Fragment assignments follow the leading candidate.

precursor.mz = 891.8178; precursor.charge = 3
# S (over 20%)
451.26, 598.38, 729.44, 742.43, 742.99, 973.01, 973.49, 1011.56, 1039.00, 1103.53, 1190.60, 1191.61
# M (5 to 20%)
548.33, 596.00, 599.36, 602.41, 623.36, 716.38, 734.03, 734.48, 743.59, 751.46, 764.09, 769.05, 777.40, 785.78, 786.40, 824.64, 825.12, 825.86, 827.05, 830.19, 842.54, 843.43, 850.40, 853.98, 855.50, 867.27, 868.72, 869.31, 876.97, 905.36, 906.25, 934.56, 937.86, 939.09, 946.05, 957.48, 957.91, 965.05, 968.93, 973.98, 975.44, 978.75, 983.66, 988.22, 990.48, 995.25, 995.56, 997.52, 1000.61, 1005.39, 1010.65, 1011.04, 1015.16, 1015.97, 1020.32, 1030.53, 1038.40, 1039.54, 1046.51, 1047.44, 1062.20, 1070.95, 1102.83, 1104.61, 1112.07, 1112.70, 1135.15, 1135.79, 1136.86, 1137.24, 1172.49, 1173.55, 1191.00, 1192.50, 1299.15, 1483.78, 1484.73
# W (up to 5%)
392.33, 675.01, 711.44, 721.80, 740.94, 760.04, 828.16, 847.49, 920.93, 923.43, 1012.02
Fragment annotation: y1+ = 451.26 | y2+ = 598.38 | y3+ = 729.44 | y4+ = 842.54 | y7+ = 1191.61 | y10++ = 742.99 | y11++ = 786.40 | b1+ = 392.33 | b3+ = 602.41 | b16++ = 973.01 | b17++ = 1039.00 | b18++ = 1112.07 | y3-H2O+ = 711.44 | y2+ isotope = 599.36 | y7+ isotope = 1192.50
ID: (+304.21)-SPITGNDLSPPVSFN(+0.98)LMFK(+304.21)
Match probability: 0.30
Close rivals: (+304.21)-SPITGN(+0.98)DLSPPVSFNLMFK(+304.21) [0.20]; none of these [0.50]
These differ only in where the modification sits.

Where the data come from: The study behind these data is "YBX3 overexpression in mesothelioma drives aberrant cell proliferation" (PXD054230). Sampled organism(s): Homo sapiens. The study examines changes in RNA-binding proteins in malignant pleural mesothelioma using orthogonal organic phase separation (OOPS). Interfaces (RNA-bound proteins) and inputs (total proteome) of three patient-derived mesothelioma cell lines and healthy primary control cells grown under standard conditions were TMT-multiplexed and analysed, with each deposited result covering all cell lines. The proteins had been digested by trypsin. Fragmentation was carried out by CID, with Orbitrap Fusion Lumos as the instrument. Fragment tolerance: 0.5 m/z.